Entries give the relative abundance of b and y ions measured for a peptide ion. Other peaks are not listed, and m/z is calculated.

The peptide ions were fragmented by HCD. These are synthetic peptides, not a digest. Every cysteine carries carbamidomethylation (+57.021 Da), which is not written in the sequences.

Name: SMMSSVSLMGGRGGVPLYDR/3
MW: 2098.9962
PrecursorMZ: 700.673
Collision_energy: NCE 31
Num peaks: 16
175.12 19 y1
219.08 37 b2
350.12 4 b3
437.15 1 b4
453.21 2 y3
545.29 2 y10^2+
573.80 9 y11^2+
639.32 10 y12^2+
663.35 8 y5
695.87 11 y13^2+
739.38 50 y14^2+
788.92 25 y15^2+
832.43 38 y16^2+
875.95 100 y17^2+
876.46 86 y8
941.47 90 y18^2+

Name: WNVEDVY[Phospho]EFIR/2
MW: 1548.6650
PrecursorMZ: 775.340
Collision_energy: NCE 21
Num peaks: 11
175.12 24 y1
301.13 85 b2
400.20 61 b3
529.24 12 b4
625.28 17 y9^2+
644.27 21 b5
807.34 71 y5
906.41 22 y6
1021.44 96 y7
1150.48 100 y8
1249.55 98 y9

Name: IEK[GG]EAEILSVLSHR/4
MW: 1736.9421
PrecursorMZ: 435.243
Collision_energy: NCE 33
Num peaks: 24
175.12 19 y1
200.11 2 y3^2+
243.13 18 b2
256.65 9 y4^2+
306.18 8 y5^2+
307.66 1 b4^2+
312.18 12 y2
349.70 20 y6^2+
399.21 69 y3
406.24 21 y7^2+
462.78 5 y8^2+
485.27 6 b3
512.29 97 y4
542.29 2 y13^3+
562.82 2 y10^2+
611.36 36 y5
614.31 5 b4
685.35 13 b5
698.39 100 y6
811.48 25 y7
814.39 16 b6
924.56 4 y8
927.48 5 b7
1124.64 1 y10